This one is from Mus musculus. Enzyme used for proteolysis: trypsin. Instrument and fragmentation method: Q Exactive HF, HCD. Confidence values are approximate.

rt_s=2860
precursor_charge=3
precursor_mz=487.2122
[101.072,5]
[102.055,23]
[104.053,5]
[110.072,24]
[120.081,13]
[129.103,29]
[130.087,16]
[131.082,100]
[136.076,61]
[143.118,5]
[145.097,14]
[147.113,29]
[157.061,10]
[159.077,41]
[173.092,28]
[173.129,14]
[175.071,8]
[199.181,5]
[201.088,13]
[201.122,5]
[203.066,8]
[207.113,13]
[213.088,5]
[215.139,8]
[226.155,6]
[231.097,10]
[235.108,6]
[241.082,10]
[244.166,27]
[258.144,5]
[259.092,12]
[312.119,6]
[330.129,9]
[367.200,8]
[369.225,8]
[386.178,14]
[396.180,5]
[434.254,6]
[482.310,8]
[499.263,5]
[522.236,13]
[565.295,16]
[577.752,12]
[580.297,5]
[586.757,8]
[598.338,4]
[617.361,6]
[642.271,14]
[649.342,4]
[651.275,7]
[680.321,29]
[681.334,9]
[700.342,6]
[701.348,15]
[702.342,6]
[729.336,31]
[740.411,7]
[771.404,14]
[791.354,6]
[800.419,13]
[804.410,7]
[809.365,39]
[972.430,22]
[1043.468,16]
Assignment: SAEEAYEDMMRK 99%
Molecular formula: C59H94N16O23S2
Theoretical neutral mass: 1458.6119 Da
Bonds covered: 9 of 11
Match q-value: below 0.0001
Protein: Protein bassoon (Bsn, O88737)
Location: 1193-1204
Organism: Mus musculus
Precursor neutral mass: 1458.615 Da
Residues the ladder does not order: S1-A2, M10-R11
Annotated peaks:
102.06	imm E
104.05	imm M
129.10	y1-H2O+
130.09	y1-NH3+
131.08	a2+
136.08	imm Y
147.11	y1+
159.08	b2+
173.09	internal AE-CO
201.09	internal AE
207.11	internal AY-CO
231.10	internal EE-CO
235.11	internal AY
241.08	internal EE-H2O
259.09	internal EE
312.12	internal AEE-H2O
330.13	internal AEE
396.18	y6-H2O++
434.25	y3+
522.24	y8++
565.30	y4+
577.75	y9-H2O++
586.76	y9++
642.27	y10-H2O++
680.32	y5+
791.35	y6-H2O+
809.37	y6+
972.43	y7+
1043.47	y8+